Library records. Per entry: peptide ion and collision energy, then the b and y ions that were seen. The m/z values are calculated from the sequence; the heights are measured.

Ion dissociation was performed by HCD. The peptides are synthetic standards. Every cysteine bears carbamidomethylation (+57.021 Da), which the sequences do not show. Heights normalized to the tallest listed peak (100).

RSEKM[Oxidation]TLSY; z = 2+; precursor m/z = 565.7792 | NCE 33
```
[182.081, 58] "y1"
[244.140, 6] "b2"
[269.113, 100] "y2"
[324.660, 5] "b5(2+)"
[373.183, 26] "b3"
[375.184, 39] "b6(2+)"
[382.197, 7] "y3"
[431.726, 47] "b7(2+)"
[475.242, 28] "b8(2+)"
[501.278, 55] "b4"
[648.313, 41] "b5"
[749.361, 20] "b6"
[862.445, 38] "b7"
[949.477, 9] "b8"
```

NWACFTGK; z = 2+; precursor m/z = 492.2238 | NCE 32
```
[147.113, 12] "y1"
[204.134, 18] "y2"
[301.130, 14] "b2"
[305.182, 29] "y3"
[306.644, 1] "y5(2+)"
[372.167, 4] "b3"
[452.250, 21] "y4"
[612.281, 41] "y5"
[683.318, 100] "y6"
[869.397, 4] "y7"
```

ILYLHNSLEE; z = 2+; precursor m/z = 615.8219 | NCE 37
```
[148.060, 100] "y1"
[227.175, 66] "b2"
[277.103, 9] "y2"
[390.187, 3] "y3"
[390.239, 27] "b3"
[421.232, 4] "b7(2+)"
[503.323, 9] "b4"
[640.382, 19] "b5"
[754.425, 20] "b6"
[841.457, 47] "b7"
[954.541, 8] "b8"
[1004.468, 15] "y8"
[1083.583, 3] "b9"
[1117.552, 4] "y9"
```